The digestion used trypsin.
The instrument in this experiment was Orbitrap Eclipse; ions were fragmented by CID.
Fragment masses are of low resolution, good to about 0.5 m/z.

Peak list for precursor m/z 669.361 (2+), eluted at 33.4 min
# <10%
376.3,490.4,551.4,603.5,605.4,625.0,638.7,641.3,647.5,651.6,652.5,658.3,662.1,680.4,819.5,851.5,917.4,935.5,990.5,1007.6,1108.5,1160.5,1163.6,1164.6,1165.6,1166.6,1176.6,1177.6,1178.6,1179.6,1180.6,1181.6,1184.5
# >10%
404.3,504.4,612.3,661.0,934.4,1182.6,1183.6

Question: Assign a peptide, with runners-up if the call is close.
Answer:
1) [+304.2071]-VFEGNRPTN | high

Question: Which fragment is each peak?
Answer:
376.3: a1
404.3: b1
504.4: b6++
551.4: b2
603.5: b8++
641.3: y6-NH3
652.5: a3
658.3: y6
680.4: b3
851.5: b5
917.4: y8-NH3
934.4: y8
935.5: y8 isotope
990.5: b6-NH3
1007.6: b6
1177.6: a8

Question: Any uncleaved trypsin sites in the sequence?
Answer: There are none.

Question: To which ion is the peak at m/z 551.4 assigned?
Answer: The annotation at m/z 551.4 is b2, which stands for the first 2 residues (VF), charge 1+.

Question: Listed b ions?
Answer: b1, b2, b3, b5, b6 and b8.